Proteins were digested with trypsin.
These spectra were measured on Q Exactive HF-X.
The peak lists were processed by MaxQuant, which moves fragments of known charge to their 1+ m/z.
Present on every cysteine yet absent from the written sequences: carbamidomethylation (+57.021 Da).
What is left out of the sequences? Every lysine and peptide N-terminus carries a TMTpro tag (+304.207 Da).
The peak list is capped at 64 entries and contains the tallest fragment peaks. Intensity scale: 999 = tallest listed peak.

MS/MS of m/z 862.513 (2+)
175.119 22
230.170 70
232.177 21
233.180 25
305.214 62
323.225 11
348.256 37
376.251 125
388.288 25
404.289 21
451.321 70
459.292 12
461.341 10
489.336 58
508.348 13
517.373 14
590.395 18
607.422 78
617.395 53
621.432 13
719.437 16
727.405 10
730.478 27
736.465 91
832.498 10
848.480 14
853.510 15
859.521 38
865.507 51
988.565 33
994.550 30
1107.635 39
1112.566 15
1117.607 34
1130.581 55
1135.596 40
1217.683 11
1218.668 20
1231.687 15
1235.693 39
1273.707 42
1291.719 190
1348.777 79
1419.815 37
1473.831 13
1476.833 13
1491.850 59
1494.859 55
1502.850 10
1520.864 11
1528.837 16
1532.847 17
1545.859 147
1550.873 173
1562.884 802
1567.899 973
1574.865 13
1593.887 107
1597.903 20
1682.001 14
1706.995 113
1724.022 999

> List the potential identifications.
ALQLEEERK - firm

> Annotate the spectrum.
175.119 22 ?
230.170 70 ?
232.177 21 ?
233.180 25 ?
305.214 62 whole tag
323.225 11 ?
348.256 37 a1
376.251 125 b1
388.288 25 ?
404.289 21 ?
451.321 70 y1
459.292 12 ?
461.341 10 a2
489.336 58 b2
508.348 13 ?
517.373 14 ?
590.395 18 y2-NH3
607.422 78 y2
617.395 53 b3
621.432 13 ?
719.437 16 y3-NH3
727.405 10 ?
730.478 27 b4
736.465 91 y3
832.498 10 ?
848.480 14 y4-NH3
853.510 15 parent-H2O^2+
859.521 38 b5
865.507 51 y4
988.565 33 b6
994.550 30 y5
1107.635 39 y6
1112.566 15 ?
1117.607 34 b7
1130.581 55 ?
1135.596 40 ?
1217.683 11 y7-H2O
1218.668 20 y7-NH3
1231.687 15 ?
1235.693 39 y7
1273.707 42 b8
1291.719 190 ?
1348.777 79 y8
1419.815 37 ?
1473.831 13 ?
1476.833 13 ?
1491.850 59 ?
1494.859 55 ?
1502.850 10 ?
1520.864 11 ?
1528.837 16 ?
1532.847 17 ?
1545.859 147 ?
1550.873 173 ?
1562.884 802 ?
1567.899 973 ?
1574.865 13 ?
1593.887 107 ?
1597.903 20 ?
1682.001 14 ?
1706.995 113 ?
1724.022 999 parent